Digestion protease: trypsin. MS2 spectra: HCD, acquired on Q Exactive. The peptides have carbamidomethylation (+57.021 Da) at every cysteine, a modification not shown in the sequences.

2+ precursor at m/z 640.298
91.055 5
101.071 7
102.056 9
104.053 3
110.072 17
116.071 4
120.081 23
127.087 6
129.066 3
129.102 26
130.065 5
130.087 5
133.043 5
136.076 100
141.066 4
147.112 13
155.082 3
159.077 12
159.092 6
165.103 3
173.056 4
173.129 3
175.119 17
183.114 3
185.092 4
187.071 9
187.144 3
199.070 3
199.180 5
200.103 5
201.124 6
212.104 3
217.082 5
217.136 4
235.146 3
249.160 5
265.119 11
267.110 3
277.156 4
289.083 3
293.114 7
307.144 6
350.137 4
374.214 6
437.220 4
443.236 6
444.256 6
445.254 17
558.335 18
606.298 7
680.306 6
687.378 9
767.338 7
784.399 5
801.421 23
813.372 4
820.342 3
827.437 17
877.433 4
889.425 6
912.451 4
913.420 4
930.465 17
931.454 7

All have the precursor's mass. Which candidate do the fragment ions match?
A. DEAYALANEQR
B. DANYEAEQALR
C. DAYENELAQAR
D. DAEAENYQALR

DAYENELAQAR, labeled C.

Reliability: high, 99%
Fragment ions:
| m/z | ion |
|---|---|
| 175.119 | y1+ |
| 374.214 | y3+ |
| 445.254 | y4+ |
| 558.335 | y5+ |
| 687.378 | y6+ |
| 801.421 | y7+ |
| 930.465 | y8+ |
| 187.071 | b2+ |
| 350.137 | b3+ |
| 784.399 | y7-NH3+ |
| 912.451 | y8-H2O+ |
| 159.077 | a2+ |
| 200.103 | int(AQ) |
| 265.119 | int(YE-CO) |
| 293.114 | int(YE) |
| 101.071 | immonium Q |
| 102.056 | immonium E |
| 136.076 | immonium Y |